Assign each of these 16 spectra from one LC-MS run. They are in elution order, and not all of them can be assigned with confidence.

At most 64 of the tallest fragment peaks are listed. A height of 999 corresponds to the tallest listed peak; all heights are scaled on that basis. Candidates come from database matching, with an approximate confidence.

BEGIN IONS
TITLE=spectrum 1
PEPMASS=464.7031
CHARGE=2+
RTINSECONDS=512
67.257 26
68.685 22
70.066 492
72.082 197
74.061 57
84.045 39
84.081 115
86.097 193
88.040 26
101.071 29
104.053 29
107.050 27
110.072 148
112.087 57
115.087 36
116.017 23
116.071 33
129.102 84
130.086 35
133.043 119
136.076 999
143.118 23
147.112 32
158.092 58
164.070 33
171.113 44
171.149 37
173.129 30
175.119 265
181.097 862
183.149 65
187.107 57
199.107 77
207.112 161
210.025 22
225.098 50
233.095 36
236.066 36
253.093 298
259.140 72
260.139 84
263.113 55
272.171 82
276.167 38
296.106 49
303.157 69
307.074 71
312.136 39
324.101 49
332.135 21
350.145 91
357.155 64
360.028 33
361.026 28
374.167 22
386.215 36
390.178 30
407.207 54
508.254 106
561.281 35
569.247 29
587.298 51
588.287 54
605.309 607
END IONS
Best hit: YC(+57.02)PTMTR [confident, 99%]
Residues the ladder does not order: Y1-C2
Fragment annotation: 175.119 is y1 | 276.167 is y2 | 407.207 is y3 | 508.254 is y4 | 605.309 is y5 | 303.157 is y5²⁺ | 324.101 is b2 | 158.092 is y1-NH3 | 259.140 is y2-NH3 | 390.178 is y3-NH3 | 587.298 is y5-H2O | 588.287 is y5-NH3 | 374.167 is y6-H2O²⁺ | 296.106 is a2 | 171.113 is PT-CO internal | 181.097 is PT-H2O internal | 199.107 is PT internal | 233.095 is TM internal | 70.066 is imm P | 74.061 is imm T | 104.053 is imm M | 112.087 is imm R-NH3 | 133.043 is imm C(cam) | 136.076 is imm Y

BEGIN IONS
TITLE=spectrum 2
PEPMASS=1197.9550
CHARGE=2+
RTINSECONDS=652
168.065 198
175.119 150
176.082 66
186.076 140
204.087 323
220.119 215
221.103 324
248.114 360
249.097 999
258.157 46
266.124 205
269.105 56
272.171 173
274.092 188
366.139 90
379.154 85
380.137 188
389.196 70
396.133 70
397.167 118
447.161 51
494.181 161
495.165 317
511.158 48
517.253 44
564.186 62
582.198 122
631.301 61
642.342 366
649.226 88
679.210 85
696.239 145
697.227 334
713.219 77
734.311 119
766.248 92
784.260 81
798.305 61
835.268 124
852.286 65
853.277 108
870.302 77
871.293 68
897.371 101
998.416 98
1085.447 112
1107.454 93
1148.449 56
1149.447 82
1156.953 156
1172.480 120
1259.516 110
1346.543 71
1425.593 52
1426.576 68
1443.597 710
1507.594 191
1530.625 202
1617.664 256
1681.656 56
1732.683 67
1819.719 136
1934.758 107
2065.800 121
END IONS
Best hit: QHMDSDSSPSSSSTYCNQM(+15.99)MR [possible, 45%]; QHMDSDSSPSSSSTYCNQMM(+15.99)R [possible, 40%]
The fragments leave the site open.
Fragment annotation, taking the likeliest candidate: 175.119 is y1 | 798.305 is y6 | 1149.447 is y9 | 1507.594 is y13 | 1681.656 is y15 | 266.124 is b2 | 397.167 is b3 | 389.196 is y3-CH4SO | 517.253 is y4-CH4SO | 631.301 is y5-CH4SO | 734.311 is y6-CH4SO | 897.371 is y7-CH4SO | 998.416 is y8-CH4SO | 1085.447 is y9-CH4SO | 1172.480 is y10-CH4SO | 1259.516 is y11-CH4SO | 1346.543 is y12-CH4SO | 1443.597 is y13-CH4SO | 1530.625 is y14-CH4SO | 1617.664 is y15-CH4SO | 1732.683 is y16-CH4SO | 1819.719 is y17-CH4SO | 1934.758 is y18-CH4SO | 248.114 is b2-H2O | 249.097 is b2-NH3 | 379.154 is b3-H2O | 380.137 is b3-NH3 | 494.181 is b4-H2O | 495.165 is b4-NH3 | 582.198 is b5-NH3 | 696.239 is b6-H2O | 697.227 is b6-NH3 | 784.260 is b7-NH3 | 870.302 is b8-H2O | 871.293 is b8-NH3

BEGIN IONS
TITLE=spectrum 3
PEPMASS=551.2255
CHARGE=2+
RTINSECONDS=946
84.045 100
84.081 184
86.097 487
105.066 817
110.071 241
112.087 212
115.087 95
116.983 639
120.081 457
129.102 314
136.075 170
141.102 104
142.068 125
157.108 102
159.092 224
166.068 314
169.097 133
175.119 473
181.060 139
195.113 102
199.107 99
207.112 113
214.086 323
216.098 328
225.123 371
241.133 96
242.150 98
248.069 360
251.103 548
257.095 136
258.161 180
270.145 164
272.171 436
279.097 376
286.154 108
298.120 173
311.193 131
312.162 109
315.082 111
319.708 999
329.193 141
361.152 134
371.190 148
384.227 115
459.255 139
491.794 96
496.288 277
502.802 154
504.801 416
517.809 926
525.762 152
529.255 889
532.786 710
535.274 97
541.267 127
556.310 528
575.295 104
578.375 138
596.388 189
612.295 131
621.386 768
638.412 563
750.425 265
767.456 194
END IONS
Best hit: DYFM(+15.99)PCPGR [possible, 45%]; another sequence or form [possible, 55%]
Fragment annotation: 175.119 is y1 | 329.193 is y3 | 529.255 is y5 | 279.097 is b2 | 157.108 is y1-H2O | 312.162 is y3-NH3 | 612.295 is y6-CH4SO | 251.103 is a2 | 112.087 is imm R-NH3 | 120.081 is imm F | 136.075 is imm Y

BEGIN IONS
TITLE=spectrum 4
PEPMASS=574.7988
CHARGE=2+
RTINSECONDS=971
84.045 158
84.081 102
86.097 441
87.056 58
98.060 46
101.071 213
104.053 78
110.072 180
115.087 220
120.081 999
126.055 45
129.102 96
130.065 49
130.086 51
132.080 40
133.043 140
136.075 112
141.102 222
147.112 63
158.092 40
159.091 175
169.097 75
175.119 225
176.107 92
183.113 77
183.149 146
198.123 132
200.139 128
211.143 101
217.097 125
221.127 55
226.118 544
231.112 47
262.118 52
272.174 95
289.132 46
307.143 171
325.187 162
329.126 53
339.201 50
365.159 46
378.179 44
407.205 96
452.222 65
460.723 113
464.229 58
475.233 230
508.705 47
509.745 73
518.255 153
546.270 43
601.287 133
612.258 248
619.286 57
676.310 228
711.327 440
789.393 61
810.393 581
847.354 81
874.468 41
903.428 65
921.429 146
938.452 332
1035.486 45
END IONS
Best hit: LPQVVC(+57.02)NYR [confident, 99%]
Residues the ladder does not order: N7-Y8
Fragment annotation: 175.119 is y1 | 452.222 is y3 | 612.258 is y4 | 711.327 is y5 | 810.393 is y6 | 938.452 is y7 | 1035.486 is y8 | 518.255 is y8²⁺ | 211.143 is b2 | 339.201 is b3 | 158.092 is y1-NH3 | 921.429 is y7-NH3 | 509.745 is y8-NH3²⁺ | 183.149 is a2 | 325.187 is PQV internal | 84.045 is imm Q-NH3 | 86.097 is imm L/I | 87.056 is imm N | 101.071 is imm Q | 133.043 is imm C(cam) | 136.075 is imm Y

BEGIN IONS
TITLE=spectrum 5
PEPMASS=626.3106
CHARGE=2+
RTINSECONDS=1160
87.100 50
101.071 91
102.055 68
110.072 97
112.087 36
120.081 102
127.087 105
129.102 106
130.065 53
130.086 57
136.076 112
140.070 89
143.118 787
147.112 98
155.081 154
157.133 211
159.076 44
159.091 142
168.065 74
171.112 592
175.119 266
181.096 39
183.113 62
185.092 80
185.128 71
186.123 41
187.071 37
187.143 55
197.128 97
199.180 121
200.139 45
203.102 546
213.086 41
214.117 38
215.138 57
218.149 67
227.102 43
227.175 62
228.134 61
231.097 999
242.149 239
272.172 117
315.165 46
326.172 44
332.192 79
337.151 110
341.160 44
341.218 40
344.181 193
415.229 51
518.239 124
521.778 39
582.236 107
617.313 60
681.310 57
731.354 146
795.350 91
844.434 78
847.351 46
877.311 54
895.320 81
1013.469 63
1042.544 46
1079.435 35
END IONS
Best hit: TELLNVCM(+15.99)NAK [confident, 99%]
Residues the ladder does not order: T1-E2, C7-M8
Fragment annotation: 147.112 is y1 | 218.149 is y2 | 332.192 is y3 | 582.236 is y5 | 681.310 is y6 | 341.160 is y6²⁺ | 795.350 is y7 | 231.097 is b2 | 344.181 is b3 | 129.102 is y1-H2O | 130.086 is y1-NH3 | 200.139 is y2-H2O | 315.165 is y3-NH3 | 415.229 is y4-CH4SO | 518.239 is y5-CH4SO | 844.434 is y8-CH4SO | 213.086 is b2-H2O | 326.172 is b3-H2O | 203.102 is a2 | 341.218 is LLN internal | 102.055 is imm E

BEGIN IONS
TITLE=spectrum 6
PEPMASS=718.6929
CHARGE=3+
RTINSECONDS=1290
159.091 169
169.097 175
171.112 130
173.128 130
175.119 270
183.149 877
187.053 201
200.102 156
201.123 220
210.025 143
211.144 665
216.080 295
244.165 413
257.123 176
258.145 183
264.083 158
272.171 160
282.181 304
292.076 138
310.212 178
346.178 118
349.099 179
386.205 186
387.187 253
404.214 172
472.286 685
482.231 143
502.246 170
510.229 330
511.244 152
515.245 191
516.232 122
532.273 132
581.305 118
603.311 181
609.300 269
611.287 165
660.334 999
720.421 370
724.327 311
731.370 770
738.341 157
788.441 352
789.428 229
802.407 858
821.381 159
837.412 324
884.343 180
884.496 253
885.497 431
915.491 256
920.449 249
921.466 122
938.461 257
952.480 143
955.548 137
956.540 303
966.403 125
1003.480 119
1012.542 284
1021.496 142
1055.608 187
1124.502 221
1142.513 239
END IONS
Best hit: VTGDHVDLTTCPLAAGAQQEK [confident, 99%]
Residues the ladder does not order: V1-T2, D4-H5, T10-C11, Q19-K21
Fragment annotation: 404.214 is y3 | 532.273 is y4 | 603.311 is y5 | 660.334 is y6 | 731.370 is y7 | 802.407 is y8 | 915.491 is y9 | 1012.542 is y10 | 201.123 is b2 | 258.145 is b3 | 510.229 is b5 | 609.300 is b6 | 724.327 is b7 | 837.412 is b8 | 938.461 is b9 | 1142.513 is b11 | 386.205 is y3-H2O | 387.187 is y3-NH3 | 515.245 is y4-NH3 | 920.449 is b9-H2O | 1021.496 is b10-H2O | 1124.502 is b11-H2O | 611.287 is b12-H2O²⁺ | 173.128 is a2 | 581.305 is a6 | 183.149 is PL-CO internal | 200.102 is AQ internal | 211.144 is PL internal | 257.123 is QQ internal | 282.181 is PLA internal

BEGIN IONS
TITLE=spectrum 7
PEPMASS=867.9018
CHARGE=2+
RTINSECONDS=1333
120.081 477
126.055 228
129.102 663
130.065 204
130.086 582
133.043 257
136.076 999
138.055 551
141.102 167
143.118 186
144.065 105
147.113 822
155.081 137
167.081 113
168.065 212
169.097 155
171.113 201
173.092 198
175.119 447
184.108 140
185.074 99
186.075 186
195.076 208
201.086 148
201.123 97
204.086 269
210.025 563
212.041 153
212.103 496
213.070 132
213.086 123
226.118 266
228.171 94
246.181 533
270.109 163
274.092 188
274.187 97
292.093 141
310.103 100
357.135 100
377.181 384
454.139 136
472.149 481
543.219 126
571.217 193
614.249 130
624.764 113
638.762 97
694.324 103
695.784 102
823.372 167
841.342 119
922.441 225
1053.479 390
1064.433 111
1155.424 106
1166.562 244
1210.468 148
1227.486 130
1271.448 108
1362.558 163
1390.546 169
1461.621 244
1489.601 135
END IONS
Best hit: NPDNDERPWCYVVK [probable, 85%]; another sequence or form [unlikely, 15%]
Residues the ladder does not order: N1-P2, D3-R7, P8-C10
Fragment annotation: 147.113 is y1 | 246.181 is y2 | 212.103 is b2 | 841.342 is b7 | 1227.486 is b10 | 614.249 is b10²⁺ | 1390.546 is b11 | 1489.601 is b12 | 129.102 is y1-H2O | 130.086 is y1-NH3 | 228.171 is y2-H2O | 195.076 is b2-NH3 | 310.103 is b3-NH3 | 184.108 is a2 | 1362.558 is a11 | 1461.621 is a12 | 136.076 is imm Y

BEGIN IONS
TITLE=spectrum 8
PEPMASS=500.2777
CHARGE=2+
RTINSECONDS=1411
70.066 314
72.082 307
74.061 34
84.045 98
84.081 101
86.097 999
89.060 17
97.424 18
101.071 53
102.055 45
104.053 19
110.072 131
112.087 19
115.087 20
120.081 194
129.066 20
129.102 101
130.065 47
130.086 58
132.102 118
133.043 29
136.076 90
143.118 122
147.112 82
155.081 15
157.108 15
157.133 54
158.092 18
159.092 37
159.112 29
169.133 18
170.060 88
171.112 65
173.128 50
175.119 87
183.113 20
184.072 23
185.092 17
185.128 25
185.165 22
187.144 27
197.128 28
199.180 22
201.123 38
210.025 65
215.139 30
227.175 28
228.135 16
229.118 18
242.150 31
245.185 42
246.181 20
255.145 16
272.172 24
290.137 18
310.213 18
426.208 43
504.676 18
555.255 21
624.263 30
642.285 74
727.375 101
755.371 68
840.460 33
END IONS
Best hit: RGPDESLLI [likely, 75%]; another sequence or form [unlikely, 25%]
Fragment annotation: 132.102 is y1 | 245.185 is y2 | 426.208 is b4 | 555.255 is b5 | 642.285 is b6 | 755.371 is b7 | 227.175 is y2-H2O | 624.263 is b6-H2O | 727.375 is a7 | 70.066 is imm P | 84.045 is imm E-H2O | 86.097 is imm L/I | 102.055 is imm E | 112.087 is imm R-NH3

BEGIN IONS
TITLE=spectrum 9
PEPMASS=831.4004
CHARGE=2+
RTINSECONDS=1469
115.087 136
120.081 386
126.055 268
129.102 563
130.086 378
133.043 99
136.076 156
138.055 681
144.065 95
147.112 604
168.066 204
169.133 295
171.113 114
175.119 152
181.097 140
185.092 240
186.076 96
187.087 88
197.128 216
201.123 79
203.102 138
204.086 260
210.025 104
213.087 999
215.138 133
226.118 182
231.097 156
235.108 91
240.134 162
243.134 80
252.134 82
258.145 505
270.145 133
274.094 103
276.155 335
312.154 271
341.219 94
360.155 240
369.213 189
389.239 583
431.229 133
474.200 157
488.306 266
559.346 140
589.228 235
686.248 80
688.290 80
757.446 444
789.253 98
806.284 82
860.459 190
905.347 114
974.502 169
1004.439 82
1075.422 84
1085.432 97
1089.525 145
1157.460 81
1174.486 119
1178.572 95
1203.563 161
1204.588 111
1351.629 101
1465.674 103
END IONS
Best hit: VPDFNDNCPTAVLEK [confident, 99%]
Residues the ladder does not order: V1-P2, P9-T10
Fragment annotation: 147.112 is y1 | 276.155 is y2 | 389.239 is y3 | 488.306 is y4 | 559.346 is y5 | 757.446 is y7 | 860.459 is y8 | 974.502 is y9 | 1089.525 is y10 | 1203.563 is y11 | 1465.674 is y13 | 197.128 is b2 | 312.154 is b3 | 688.290 is b6 | 905.347 is b8 | 1174.486 is b11 | 129.102 is y1-H2O | 130.086 is y1-NH3 | 258.145 is y2-H2O | 1085.432 is b10-H2O | 1157.460 is b11-NH3 | 169.133 is a2 | 171.113 is AV internal | 185.092 is PD-CO internal | 213.087 is PD internal | 215.138 is LE-CO internal | 243.134 is LE internal | 252.134 is PTA-H2O internal | 270.145 is PTA internal | 360.155 is PDF internal | 369.213 is PTAV internal | 474.200 is PDFN internal | 589.228 is PDFND internal | 120.081 is imm F

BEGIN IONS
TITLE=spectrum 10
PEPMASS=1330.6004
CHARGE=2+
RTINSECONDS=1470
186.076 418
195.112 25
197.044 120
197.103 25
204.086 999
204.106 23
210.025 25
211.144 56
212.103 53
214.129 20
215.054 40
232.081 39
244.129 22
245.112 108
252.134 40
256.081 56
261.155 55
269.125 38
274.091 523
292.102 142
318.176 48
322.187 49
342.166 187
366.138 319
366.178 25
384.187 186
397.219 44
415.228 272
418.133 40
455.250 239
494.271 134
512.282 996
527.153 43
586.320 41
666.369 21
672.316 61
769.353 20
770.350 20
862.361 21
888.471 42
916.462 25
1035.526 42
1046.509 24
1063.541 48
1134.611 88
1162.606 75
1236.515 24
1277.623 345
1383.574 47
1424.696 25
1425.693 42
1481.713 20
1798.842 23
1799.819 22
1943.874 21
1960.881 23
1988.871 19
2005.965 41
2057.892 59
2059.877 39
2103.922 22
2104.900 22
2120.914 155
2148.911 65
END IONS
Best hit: RVPAGQSYFVDFGSTEC(+57.02)SC(+57.02)PPGGGK [likely, 80%]; RVPAGQSYFVDGFSTEC(+57.02)SC(+57.02)PPGGGK [unlikely, 5%]
These differ by one swap of neighbours.
Fragment annotation, taking the likeliest candidate: 261.155 is y3 | 318.176 is y4 | 415.228 is y5 | 512.282 is y6 | 672.316 is y7 | 1424.696 is b13 | 1988.871 is b18 | 2148.911 is b19 | 244.129 is y3-NH3 | 1960.881 is a18 | 2120.914 is a19 | 212.103 is PGG internal | 252.134 is PPG internal | 269.125 is PGGG internal | 366.178 is PPGGG internal | 1425.693 is b13+i

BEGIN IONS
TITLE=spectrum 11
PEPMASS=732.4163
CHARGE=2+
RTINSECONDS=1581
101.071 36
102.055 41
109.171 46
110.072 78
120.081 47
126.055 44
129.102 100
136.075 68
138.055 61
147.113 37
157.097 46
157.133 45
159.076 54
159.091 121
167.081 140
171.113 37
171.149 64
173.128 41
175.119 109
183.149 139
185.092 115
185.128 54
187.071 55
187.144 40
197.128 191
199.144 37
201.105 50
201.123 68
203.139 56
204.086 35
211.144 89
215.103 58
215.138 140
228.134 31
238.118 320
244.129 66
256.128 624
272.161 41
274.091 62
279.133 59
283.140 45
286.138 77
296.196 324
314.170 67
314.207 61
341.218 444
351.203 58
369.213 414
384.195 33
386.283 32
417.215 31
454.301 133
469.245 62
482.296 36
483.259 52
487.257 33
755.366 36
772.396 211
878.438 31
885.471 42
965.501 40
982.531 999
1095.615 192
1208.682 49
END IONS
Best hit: PSAILPLPGQSVER [confident, 99%]
Residues the ladder does not order: P1-S2, P8-E13
Fragment annotation: 175.119 is y1 | 772.396 is y7 | 885.471 is y8 | 982.531 is y9 | 1095.615 is y10 | 185.092 is b2 | 256.128 is b3 | 369.213 is b4 | 482.296 is b5 | 755.366 is y7-NH3 | 965.501 is y9-NH3 | 483.259 is y9-NH3²⁺ | 167.081 is b2-H2O | 238.118 is b3-H2O | 351.203 is b4-H2O | 157.097 is a2 | 228.134 is a3 | 341.218 is a4 | 454.301 is a5 | 157.133 is AI-CO internal | 159.076 is SA internal | 183.149 is LP-CO internal | 185.128 is AI internal | 211.144 is LP internal | 272.161 is SAI internal | 283.140 is PGQ internal | 101.071 is imm Q | 102.055 is imm E

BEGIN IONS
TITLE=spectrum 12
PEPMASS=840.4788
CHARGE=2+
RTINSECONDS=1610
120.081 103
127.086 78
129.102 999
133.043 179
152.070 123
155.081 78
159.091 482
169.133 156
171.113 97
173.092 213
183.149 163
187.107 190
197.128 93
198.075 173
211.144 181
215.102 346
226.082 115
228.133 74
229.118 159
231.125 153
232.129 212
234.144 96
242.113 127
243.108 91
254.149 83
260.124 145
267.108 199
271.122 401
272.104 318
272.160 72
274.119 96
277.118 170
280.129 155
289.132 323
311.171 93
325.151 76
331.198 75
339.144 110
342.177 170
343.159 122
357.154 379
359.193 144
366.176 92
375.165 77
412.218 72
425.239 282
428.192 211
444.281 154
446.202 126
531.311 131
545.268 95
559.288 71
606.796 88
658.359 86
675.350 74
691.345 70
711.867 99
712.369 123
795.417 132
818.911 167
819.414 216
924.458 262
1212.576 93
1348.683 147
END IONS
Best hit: KHEVTGWVLVSPLSK [possible, 60%]; another sequence or form [possible, 40%]
Fragment annotation: 234.144 is y2 | 444.281 is y4 | 531.311 is y5 | 129.102 is y1-H2O | 658.359 is b12-H2O²⁺ | 159.091 is imm W

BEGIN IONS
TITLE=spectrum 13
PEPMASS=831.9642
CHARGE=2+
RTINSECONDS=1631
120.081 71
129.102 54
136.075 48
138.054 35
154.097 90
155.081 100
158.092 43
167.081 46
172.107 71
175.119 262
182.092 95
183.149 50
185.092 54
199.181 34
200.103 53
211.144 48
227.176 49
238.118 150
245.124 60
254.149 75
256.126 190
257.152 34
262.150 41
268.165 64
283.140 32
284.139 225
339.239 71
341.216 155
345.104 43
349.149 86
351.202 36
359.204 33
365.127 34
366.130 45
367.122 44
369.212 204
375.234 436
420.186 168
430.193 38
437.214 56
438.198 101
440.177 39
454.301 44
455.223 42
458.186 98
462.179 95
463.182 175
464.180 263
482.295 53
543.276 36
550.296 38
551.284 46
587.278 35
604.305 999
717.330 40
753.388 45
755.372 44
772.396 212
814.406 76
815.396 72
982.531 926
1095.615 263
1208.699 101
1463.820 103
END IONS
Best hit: QAPSAILPLPGQSVER [probable, 90%]
Residues the ladder does not order: Q1-A2, P3-A5, P8-L9, P10-E15
Fragment annotation: 175.119 is y1 | 772.396 is y7 | 982.531 is y9 | 1095.615 is y10 | 1208.699 is y11 | 1463.820 is y14 | 200.103 is b2 | 455.223 is b5 | 158.092 is y1-NH3 | 755.372 is y7-NH3 | 182.092 is b2-H2O | 437.214 is b5-H2O | 438.198 is b5-NH3 | 550.296 is b6-H2O | 551.284 is b6-NH3 | 172.107 is a2 | 268.165 is LPG internal | 283.140 is PGQ internal | 369.212 is PSAI internal | 482.295 is PSAIL internal

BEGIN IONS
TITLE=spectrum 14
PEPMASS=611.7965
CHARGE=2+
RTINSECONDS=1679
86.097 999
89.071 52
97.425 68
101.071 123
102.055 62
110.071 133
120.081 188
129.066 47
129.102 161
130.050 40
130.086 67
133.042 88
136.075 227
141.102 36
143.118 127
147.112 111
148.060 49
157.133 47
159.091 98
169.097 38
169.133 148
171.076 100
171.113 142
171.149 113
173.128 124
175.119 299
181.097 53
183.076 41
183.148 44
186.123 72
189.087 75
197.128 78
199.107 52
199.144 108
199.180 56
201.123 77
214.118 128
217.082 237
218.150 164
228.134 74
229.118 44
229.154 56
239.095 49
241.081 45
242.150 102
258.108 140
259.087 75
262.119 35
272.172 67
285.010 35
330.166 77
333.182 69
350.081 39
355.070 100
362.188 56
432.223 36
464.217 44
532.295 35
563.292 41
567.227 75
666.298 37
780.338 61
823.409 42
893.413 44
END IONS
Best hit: TDLLNVCMDAK [confident, 99%]
Residues the ladder does not order: T1-D2, M8-D9
Fragment annotation: 147.112 is y1 | 218.150 is y2 | 464.217 is y4 | 567.227 is y5 | 666.298 is y6 | 780.338 is y7 | 893.413 is y8 | 217.082 is b2 | 330.166 is b3 | 129.102 is y1-H2O | 130.086 is y1-NH3 | 201.123 is y2-NH3 | 189.087 is a2 | 350.081 is CMD internal | 86.097 is imm L/I

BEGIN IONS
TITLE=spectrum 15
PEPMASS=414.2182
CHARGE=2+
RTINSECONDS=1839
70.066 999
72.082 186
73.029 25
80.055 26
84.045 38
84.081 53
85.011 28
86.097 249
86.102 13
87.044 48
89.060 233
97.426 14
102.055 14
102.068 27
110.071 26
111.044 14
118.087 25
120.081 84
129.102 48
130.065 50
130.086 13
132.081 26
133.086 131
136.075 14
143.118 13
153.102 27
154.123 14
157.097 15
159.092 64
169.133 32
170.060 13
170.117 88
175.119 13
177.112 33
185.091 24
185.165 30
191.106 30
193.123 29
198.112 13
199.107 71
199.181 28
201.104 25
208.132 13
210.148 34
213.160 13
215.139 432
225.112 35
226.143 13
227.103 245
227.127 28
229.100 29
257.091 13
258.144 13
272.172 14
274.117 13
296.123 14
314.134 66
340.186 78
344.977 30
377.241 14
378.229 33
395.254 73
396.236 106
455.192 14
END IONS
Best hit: unidentified

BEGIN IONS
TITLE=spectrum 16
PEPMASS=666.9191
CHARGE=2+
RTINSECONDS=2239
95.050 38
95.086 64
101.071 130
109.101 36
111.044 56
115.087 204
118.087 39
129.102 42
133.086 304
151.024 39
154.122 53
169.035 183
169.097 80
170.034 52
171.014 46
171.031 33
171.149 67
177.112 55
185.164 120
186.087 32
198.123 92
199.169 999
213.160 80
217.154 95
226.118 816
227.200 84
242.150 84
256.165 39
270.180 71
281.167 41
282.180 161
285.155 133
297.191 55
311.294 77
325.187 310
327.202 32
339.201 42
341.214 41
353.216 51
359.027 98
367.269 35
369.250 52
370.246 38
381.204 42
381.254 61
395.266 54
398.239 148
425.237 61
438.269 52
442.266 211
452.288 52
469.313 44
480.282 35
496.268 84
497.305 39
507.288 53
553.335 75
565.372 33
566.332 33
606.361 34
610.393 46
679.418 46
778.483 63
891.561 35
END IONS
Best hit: VLQGVLPALPQVV [confident, 99%]
Residues the ladder does not order: V1-L2, P7-A8, P10-Q11
Fragment annotation: 118.087 is y1 | 217.154 is y2 | 442.266 is y4 | 213.160 is b2 | 341.214 is b3 | 398.239 is b4 | 497.305 is b5 | 610.393 is b6 | 778.483 is b8 | 891.561 is b9 | 327.202 is y3-H2O | 425.237 is y4-NH3 | 480.282 is b5-NH3 | 185.164 is a2 | 370.246 is a4 | 469.313 is a5 | 101.071 is imm Q

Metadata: Source species: Homo sapiens. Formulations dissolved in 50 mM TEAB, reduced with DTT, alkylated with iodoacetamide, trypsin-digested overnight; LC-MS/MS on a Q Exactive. Protein digestion was performed with trypsin. Instrument used: Q Exactive. Fragmentation used: HCD.